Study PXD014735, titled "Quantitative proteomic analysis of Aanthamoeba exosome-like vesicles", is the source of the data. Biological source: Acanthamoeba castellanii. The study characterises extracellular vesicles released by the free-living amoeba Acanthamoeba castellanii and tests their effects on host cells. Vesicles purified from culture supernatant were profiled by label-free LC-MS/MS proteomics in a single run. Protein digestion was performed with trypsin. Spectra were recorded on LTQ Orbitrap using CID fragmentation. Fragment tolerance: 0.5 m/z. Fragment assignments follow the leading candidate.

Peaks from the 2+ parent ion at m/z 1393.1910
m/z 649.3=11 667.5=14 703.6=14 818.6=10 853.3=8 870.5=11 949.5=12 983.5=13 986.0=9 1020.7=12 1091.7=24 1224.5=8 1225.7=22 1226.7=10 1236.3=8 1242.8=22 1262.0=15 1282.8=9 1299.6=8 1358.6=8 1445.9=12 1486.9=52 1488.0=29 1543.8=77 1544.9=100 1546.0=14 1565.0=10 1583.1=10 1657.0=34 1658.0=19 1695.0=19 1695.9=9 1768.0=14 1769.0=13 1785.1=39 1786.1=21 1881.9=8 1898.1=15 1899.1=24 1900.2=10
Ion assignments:
* 703.6 = y7
* 818.6 = y8
* 870.5 = b8-H2O
* 949.5 = y9
* 983.5 = b9-H2O
* 1020.7 = y10
* 1091.7 = y11
* 1225.7 = b11-NH3
* 1226.7 = b11-NH3 isotope
* 1242.8 = b11
* 1262.0 = y13
* 1282.8 = b12-NH3
* 1486.9 = y15
* 1488.0 = y15 isotope
* 1543.8 = y16
* 1565.0 = b15-NH3
* 1657.0 = y17
* 1658.0 = y17 isotope
* 1695.0 = b16
* 1695.9 = b16 isotope
* 1768.0 = y18-NH3
* 1769.0 = y18-NH3 isotope
* 1785.1 = y18
* 1786.1 = y18 isotope
* 1898.1 = y19
Possible peptides:
  SNDGQTVWLQLGPQGIAAMDAVTGEVK 90%
Elemental formula: C120H193N33O41S
Precursor mass error: -2.8 ppm
Share of listed intensity explained: 68%
From protein: Leucine-binding protein domain-containing protein (ACA1_279470, L8H749)
Taxon: Acanthamoeba castellanii
Peptide ends: one end was not made by the enzyme